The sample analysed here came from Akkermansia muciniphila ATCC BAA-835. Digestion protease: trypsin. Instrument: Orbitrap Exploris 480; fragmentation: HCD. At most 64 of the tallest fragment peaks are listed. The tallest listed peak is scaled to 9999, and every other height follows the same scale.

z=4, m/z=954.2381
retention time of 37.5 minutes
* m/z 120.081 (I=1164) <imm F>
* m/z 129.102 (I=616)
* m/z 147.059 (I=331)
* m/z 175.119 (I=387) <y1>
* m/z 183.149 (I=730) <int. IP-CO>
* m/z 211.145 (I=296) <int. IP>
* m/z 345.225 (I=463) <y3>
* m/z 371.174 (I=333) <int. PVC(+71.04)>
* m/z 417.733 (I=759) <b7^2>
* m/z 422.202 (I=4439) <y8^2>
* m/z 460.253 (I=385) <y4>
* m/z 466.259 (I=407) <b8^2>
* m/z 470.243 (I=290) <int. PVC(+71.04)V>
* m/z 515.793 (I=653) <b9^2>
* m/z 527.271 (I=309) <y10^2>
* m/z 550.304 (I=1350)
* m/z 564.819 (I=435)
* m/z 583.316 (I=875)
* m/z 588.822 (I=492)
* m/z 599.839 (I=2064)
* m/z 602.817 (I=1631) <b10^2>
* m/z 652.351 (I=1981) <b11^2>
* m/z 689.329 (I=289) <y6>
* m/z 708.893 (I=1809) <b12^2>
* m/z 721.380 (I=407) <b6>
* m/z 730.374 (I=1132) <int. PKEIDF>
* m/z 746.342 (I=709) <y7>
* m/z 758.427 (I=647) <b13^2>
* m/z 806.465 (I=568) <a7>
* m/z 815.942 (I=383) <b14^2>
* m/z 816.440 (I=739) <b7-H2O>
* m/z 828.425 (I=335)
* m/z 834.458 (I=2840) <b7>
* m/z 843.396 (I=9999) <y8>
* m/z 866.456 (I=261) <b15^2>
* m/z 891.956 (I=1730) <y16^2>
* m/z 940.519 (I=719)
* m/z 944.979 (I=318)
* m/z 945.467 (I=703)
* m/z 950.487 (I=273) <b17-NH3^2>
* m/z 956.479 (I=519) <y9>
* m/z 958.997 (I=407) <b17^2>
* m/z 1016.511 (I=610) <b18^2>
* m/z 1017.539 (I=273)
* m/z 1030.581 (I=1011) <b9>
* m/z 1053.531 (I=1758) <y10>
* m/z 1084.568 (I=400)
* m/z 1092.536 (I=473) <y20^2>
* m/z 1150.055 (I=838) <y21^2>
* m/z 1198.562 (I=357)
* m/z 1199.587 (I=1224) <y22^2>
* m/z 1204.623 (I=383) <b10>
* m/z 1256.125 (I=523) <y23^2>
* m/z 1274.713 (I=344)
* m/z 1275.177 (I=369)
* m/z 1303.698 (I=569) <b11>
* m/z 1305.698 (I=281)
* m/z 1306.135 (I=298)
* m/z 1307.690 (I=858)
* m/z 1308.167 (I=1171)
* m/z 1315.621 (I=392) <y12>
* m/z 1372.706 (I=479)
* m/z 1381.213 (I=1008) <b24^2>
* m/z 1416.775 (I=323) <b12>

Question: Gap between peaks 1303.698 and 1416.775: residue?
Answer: The gap equals 113.077 and corresponds to leucine or isoleucine (L/I), which has a residue mass of 113.084.

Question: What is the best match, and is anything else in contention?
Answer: EAHRLNIPVC(+71.04)VLVDTNADPKEIDFPIPGNDDAVR, probable, 90%

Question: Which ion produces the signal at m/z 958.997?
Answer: m/z 958.997 is assigned as b17^2, that is, the first 17 residues (EAHRLNIPVCVLVDTNA), charge 2+.

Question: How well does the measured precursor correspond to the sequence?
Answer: Compared with the calculated m/z (954.2362), the error amounts to +2.0 ppm.

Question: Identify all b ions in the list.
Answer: b6, b7, b8, b9, b10, b11, b12, b13, b14, b15, b17, b18 and b24.

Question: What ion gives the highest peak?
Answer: m/z 843.396 is due to y8, that is, the last 8 residues (PGNDDAVR), charge 1+.